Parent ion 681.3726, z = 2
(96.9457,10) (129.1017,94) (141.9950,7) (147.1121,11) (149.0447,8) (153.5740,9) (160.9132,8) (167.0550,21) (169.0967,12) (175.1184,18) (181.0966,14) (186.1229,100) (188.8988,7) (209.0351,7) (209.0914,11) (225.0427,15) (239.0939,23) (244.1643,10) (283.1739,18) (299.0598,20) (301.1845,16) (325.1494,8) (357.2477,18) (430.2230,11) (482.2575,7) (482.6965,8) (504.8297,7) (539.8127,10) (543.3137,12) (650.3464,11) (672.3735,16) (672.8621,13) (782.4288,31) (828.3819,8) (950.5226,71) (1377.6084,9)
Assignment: EPGKPAPAALEGPK
Probability: 0.99
Modifications: none | Molecular formula: C61H100N16O19 | Precursor mass error: -3.2 ppm | Explained intensity: 49% | Bonds covered: 8 of 13 | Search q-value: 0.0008 | Source protein: FlgO domain-containing protein (NITMOv2_1088, A0A0K2G9I6) | Position in protein: 172-185 | Order not fixed by the main ion series: E1-G3, P5-A6, P7-A9
Identified fragments: 129.1017 y1-H2O; 147.1121 y1; 209.0914 b2-H2O; 244.1643 y2; 283.1739 y3-H2O; 301.1845 y3; 430.2230 y4; 482.2575 int(PAALE); 539.8127 y11++; 543.3137 y5; 672.3735 parent-H2O++; 672.8621 parent-NH3++; 782.4288 y8; 950.5226 y10

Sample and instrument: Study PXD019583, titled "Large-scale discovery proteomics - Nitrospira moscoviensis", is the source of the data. Organism(s): Nitrospira moscoviensis. Experimental condition: run type: fraction series; strain: M-1; genome: NZ_CP011801.1; material: cells; medium: NOB mineral salts medium with nitrite; setting: membrane bioreactor, steady state; extract: soluble protein fraction, high pH reversed-phase fractionated; fraction: high pH fraction 2. Cleavage enzyme: trypsin. Spectra were acquired on Q Exactive.